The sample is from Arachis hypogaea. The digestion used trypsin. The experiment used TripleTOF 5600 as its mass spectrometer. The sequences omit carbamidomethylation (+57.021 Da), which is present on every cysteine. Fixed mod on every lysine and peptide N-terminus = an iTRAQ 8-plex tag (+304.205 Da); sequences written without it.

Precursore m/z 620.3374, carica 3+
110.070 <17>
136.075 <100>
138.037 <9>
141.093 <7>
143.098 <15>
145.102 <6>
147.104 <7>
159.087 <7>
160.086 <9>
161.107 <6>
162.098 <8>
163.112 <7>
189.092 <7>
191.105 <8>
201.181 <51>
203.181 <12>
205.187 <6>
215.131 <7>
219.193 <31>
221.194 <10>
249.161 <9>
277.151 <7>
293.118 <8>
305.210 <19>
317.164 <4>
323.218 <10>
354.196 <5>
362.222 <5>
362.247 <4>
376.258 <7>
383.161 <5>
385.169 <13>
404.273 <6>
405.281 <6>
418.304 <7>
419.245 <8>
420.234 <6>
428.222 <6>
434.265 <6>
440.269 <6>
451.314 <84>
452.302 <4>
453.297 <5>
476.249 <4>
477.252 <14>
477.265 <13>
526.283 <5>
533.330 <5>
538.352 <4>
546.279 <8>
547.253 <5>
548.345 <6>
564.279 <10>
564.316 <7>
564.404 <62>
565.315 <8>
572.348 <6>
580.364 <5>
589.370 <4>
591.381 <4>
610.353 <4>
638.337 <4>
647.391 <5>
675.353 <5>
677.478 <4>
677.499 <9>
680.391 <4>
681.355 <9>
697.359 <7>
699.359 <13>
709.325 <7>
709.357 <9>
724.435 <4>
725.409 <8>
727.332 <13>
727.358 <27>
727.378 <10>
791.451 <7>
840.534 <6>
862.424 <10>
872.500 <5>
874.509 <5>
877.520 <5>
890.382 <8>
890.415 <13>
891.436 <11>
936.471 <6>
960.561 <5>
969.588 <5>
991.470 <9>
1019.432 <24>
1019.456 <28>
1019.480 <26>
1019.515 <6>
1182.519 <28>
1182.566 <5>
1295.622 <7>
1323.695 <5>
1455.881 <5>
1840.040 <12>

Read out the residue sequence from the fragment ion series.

The neutral mass of the precursor (m/z 620.3374, 3+) is 1857.990 Da.

y series (read from the C-terminus; start 19.018, water plus a proton):
y1 451.314: +432.296 = K(+304.21)
y2 564.404: +113.090 = L/I
y3 677.478: +113.074 = L/I
y4 840.534: +163.056 = Y
y5 969.588: +129.054 = E
Delta (MH+ - last y): 889.41 = residues not identified by this step

In the b series, reading runs from the N-terminus and begins at a proton (1.007):
b2 477.265: +476.258 = a gap consistent with D + G, after taking off the terminal +304.21
b3 564.279: +87.014 = S
b4 727.358: +163.079 = Y
b5 890.415: +163.057 = Y
b6 1019.456: +129.041 = E
b7 1182.519: +163.063 = Y
b8 1295.622: +113.103 = L/I
Mass difference, last b ion to MH+ minus H2O: 545.37 = a gap consistent with K(+304.21) + L/I

Reading, N- to C-terminus: <gap 476.258>SYYEYLLK (unresolved stretches are given as masses). L stands for leucine or isoleucine, which have the same mass.

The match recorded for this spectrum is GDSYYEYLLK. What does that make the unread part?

Gap 476.258 -> (+304.21)-GD (476.254)
Peptide mass: 1857.997 Da (calculated).

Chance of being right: 99%
Explained peaks: 136.075: immonium Y, 451.314: y1, 564.404: y2, 1019.456: b6, 1182.519: b7, 727.358: b4, 305.210: cleaved tag, 699.359: a4, 477.265: b2, 890.415: b5, 564.279: b3, 862.424: a5, 709.357: b4-H2O, 546.279: b3-H2O, 1295.622: b8, 840.534: y4, 969.588: y5, 677.478: y3